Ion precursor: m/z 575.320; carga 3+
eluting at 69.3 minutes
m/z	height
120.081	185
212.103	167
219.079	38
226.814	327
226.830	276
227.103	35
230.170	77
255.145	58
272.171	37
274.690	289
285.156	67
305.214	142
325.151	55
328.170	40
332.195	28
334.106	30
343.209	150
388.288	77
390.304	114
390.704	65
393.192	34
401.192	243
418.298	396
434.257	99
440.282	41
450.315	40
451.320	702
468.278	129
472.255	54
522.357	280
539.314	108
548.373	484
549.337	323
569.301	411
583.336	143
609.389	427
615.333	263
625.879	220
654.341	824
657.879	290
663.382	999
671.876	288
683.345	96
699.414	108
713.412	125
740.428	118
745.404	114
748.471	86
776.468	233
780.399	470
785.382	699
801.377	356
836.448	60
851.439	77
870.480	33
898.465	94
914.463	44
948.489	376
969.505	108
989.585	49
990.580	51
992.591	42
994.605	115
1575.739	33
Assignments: 255.15 = y2-NH3; 272.17 = y2; 285.16 = y5++; 305.21 = intact tag; 343.21 = y3; 390.30 = a1; 390.70 = y7++; 418.30 = b1; 472.26 = y4; 549.34 = b2; 569.30 = y5; 663.38 = b3; 683.35 = y6; 748.47 = a4; 776.47 = b4; 780.40 = y7; 851.44 = y8; 948.49 = y9
Top candidate: [TMTpro]-LMNLPAPNPEAPR, probability 99%
Elemental formula: C70[13C]7H127N19[15N]2O21S | Explained intensity: 33% | Bonds covered: 11 of 12 | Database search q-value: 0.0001 | Measured neutral mass: 1722.938 Da | Order not shown by the fragments: P12-R13
Further peaks fit a co-eluting peptide: [TMTpro]-YADMLAM[Oxidation]SAK[TMTpro] (3+, m/z 575.64): 451.32 = y1; 522.36 = y2; 539.31 = b2; 609.39 = y3; 654.34 = b3; 785.38 = b4; 898.47 = b5; 969.51 = b6

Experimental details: The proteins had been digested by trypsin. Acquisition was done on Orbitrap Fusion Lumos.